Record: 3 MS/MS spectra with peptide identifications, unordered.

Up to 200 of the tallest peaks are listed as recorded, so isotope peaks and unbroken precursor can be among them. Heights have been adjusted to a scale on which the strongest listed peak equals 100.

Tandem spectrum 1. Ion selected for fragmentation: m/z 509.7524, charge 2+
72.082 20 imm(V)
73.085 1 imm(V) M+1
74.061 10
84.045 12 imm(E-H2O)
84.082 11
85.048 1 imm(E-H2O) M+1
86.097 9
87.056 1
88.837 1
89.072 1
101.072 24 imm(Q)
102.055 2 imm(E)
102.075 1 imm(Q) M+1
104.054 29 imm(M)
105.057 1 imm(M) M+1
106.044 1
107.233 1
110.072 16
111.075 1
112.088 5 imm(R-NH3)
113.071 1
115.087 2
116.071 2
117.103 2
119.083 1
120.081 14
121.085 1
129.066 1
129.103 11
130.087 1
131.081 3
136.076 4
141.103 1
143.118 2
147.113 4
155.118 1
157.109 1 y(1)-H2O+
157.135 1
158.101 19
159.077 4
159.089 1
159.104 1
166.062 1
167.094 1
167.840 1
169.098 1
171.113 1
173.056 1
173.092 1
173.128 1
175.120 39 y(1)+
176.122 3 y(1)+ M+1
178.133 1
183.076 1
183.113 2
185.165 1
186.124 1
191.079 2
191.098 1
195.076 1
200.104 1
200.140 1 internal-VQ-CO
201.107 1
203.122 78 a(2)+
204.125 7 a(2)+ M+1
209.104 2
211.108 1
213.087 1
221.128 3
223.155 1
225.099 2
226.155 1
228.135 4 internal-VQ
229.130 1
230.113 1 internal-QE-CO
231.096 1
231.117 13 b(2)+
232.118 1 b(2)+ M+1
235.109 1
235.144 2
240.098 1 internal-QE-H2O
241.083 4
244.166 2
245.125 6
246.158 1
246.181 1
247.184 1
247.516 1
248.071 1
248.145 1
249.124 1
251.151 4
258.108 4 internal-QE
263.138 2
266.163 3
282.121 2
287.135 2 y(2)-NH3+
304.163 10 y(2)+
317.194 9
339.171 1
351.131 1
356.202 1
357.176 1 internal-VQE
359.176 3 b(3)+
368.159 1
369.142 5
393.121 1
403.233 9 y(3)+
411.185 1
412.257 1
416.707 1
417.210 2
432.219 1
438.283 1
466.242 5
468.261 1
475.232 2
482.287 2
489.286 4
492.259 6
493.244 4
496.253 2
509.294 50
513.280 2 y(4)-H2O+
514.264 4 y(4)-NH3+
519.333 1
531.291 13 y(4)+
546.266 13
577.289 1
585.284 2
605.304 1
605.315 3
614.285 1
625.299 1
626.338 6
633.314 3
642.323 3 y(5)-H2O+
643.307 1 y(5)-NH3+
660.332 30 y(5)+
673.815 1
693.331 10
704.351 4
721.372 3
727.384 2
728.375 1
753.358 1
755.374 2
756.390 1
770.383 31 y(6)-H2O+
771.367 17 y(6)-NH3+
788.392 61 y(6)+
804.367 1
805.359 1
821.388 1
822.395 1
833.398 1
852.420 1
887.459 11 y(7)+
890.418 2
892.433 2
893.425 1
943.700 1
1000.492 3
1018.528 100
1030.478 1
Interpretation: MVQEQVER - 99%
Monoisotopic mass: 1017.4913 Da; Mass error: -1.1 ppm; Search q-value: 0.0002; Protein's organism: Streptomyces rimosus; Observed mass: 1017.490 Da

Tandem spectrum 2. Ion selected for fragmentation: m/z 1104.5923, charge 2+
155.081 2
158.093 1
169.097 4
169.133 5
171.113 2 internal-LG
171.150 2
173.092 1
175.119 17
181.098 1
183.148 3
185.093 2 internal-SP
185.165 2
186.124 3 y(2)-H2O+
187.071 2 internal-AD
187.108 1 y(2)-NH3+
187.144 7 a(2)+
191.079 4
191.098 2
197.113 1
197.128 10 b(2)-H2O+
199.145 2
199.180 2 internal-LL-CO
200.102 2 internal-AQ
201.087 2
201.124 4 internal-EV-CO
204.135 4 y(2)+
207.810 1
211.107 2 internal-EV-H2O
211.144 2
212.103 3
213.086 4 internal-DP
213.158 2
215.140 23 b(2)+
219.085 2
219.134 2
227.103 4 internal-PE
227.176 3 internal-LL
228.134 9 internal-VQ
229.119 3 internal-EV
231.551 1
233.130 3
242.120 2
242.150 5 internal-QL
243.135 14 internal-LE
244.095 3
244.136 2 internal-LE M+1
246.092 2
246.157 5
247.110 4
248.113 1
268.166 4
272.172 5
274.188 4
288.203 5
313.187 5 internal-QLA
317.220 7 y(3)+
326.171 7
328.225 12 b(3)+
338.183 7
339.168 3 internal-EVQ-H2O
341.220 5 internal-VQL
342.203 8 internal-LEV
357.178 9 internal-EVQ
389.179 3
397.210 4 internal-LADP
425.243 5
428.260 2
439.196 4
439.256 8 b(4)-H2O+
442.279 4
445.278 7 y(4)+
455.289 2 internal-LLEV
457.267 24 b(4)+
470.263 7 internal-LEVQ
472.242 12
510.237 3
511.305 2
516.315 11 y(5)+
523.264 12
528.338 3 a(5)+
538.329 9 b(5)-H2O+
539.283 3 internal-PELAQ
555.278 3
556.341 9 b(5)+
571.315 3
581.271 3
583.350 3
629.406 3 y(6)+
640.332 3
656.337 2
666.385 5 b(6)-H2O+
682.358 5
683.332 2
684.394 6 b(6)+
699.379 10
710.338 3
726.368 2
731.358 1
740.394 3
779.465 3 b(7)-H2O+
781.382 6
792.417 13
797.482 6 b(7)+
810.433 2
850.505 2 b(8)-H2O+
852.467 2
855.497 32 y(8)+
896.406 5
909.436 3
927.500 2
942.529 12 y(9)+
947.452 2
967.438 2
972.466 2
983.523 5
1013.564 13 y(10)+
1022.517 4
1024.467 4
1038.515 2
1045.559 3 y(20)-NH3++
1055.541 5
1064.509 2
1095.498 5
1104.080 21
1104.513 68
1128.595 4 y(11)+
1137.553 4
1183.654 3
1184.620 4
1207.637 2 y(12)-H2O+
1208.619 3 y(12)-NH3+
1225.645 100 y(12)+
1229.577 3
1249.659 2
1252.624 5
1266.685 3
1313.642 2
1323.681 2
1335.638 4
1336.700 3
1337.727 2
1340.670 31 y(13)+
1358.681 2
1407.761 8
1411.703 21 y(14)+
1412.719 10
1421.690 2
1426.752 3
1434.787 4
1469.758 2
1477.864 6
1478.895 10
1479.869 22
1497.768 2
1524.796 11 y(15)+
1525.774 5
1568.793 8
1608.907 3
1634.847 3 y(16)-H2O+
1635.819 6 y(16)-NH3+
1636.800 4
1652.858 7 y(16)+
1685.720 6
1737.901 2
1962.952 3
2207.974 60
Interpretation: TLLEVQLADPDASPELAQLGK - 99%
Monoisotopic mass: 2207.1685 Da; Mass error: +0.7 ppm; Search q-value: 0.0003; Protein's organism: Streptomyces rimosus; Observed mass: 2207.170 Da

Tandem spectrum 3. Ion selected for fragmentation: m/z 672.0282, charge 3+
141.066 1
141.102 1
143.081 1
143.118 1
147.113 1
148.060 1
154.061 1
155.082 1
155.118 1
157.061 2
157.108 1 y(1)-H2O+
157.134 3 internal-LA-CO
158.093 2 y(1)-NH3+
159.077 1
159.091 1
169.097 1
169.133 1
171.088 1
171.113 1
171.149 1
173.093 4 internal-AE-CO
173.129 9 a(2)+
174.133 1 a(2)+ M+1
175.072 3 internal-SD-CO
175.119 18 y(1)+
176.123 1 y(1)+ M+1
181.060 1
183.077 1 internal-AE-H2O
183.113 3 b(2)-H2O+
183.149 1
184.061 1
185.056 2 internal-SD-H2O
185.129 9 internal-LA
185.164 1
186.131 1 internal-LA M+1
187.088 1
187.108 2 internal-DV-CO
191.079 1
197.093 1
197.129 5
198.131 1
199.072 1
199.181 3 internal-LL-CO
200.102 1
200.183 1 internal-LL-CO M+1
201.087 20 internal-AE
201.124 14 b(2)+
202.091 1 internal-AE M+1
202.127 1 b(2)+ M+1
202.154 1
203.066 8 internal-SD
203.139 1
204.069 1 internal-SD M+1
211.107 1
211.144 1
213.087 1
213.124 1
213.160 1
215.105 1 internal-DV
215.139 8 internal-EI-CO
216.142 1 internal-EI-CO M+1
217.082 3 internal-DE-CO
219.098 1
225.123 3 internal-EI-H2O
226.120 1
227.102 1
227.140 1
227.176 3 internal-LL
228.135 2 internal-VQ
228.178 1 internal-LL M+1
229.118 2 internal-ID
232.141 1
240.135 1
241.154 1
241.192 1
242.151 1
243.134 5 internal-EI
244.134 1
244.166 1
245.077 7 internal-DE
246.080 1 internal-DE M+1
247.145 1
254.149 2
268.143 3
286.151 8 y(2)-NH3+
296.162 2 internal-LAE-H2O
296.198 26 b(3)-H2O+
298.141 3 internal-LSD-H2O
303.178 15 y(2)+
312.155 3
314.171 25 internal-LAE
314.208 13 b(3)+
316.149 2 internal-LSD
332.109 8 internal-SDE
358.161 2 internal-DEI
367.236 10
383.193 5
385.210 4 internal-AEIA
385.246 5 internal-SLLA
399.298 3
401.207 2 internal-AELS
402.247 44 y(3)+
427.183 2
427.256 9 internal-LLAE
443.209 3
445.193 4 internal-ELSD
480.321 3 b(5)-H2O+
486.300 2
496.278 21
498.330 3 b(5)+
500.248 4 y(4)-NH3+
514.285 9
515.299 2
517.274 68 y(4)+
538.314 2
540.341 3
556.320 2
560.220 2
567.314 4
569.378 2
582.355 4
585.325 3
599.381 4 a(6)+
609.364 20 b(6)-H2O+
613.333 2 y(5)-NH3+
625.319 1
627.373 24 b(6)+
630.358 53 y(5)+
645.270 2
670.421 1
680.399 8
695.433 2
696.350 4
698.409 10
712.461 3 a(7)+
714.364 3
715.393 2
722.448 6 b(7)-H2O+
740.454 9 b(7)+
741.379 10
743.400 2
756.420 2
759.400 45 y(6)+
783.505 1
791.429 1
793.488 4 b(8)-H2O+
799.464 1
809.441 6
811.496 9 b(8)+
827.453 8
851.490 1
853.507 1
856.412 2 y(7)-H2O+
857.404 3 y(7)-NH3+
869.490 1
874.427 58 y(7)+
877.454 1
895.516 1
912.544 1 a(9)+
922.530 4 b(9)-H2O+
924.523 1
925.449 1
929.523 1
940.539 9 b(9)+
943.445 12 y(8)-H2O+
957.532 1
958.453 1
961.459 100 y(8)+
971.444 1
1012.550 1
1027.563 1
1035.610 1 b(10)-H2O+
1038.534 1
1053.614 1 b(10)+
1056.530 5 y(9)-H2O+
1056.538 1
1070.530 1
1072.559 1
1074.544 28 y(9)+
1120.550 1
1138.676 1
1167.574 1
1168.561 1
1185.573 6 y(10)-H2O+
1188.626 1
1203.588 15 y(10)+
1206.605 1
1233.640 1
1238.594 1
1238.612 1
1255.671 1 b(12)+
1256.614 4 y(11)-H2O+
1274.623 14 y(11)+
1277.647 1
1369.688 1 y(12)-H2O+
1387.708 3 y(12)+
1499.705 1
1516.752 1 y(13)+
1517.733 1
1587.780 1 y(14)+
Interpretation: LSLLAEIAELSDEIDVQR - 98%
Monoisotopic mass: 2013.0630 Da; Mass error: -0.1 ppm; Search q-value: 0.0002; Protein's organism: Streptomyces rimosus; Observed mass: 2013.063 Da

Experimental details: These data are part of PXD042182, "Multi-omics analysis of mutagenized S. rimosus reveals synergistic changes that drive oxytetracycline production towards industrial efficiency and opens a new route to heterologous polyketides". The analysed material came from Streptomyces rimosus subsp. rimosus. Glass-bead lysis in ammonium bicarbonate, trifluoroethanol, DTT/iodoacetamide, trypsin digestion, SepPak cleanup; nanoLC C18 67 min gradient on Q Exactive Plus, data-dependent top 10 HCD; MaxQuant label-free quantification. Protease: trypsin. Fragment m/z values are singly charged equivalents where a charge could be assigned, and as recorded otherwise.